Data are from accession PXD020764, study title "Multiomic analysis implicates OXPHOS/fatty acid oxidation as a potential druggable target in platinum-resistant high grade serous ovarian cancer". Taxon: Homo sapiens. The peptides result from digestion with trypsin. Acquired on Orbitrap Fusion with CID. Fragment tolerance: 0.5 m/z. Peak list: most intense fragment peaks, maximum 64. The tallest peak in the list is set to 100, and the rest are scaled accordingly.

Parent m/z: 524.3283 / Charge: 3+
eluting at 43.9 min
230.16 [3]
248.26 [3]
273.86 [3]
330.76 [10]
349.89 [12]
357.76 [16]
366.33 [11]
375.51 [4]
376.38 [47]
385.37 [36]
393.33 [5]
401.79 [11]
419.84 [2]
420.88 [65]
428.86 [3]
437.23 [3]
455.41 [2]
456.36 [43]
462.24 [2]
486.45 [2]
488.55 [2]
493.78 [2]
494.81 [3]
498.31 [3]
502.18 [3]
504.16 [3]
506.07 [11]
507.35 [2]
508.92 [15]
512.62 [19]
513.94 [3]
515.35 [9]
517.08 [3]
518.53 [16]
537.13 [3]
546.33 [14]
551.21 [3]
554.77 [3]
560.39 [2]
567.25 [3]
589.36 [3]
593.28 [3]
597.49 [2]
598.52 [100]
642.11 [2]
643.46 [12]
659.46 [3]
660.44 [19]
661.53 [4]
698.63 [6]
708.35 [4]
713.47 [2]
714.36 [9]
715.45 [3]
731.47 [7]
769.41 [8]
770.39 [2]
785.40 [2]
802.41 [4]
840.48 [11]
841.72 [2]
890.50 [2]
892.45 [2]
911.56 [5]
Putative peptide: (tmt)-IAGQVAAANK(ac)K(tmt)
Match confidence: 0.99
Calculated mass: 1569.9608 Da | Bond coverage: 6 of 10 | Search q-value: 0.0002 | Source protein: Small ribosomal subunit protein eS19 (RPS19, P39019) | Protein positions: 134-144 | Neutral mass: 1569.963 Da
What each peak is: y3²⁺ at 330.76 | b5²⁺ at 349.89 | y4²⁺ at 366.33 | y1 at 376.38 | b6²⁺ at 385.37 | y5²⁺ at 401.79 | b7²⁺ at 420.88 | y6²⁺ at 437.23 | b8²⁺ at 456.36 | precursor-H2O³⁺ at 518.53 | y2 at 546.33 | b10²⁺ at 598.52 | y3-NH3 at 643.46 | y3 at 660.44 | y3 isotope at 661.53 | y4-H2O at 713.47 | y4-NH3 at 714.36 | y4-NH3 isotope at 715.45 | y4 at 731.47 | b6 at 769.41 | b6 isotope at 770.39 | y5 at 802.41 | b7 at 840.48 | b8 at 911.56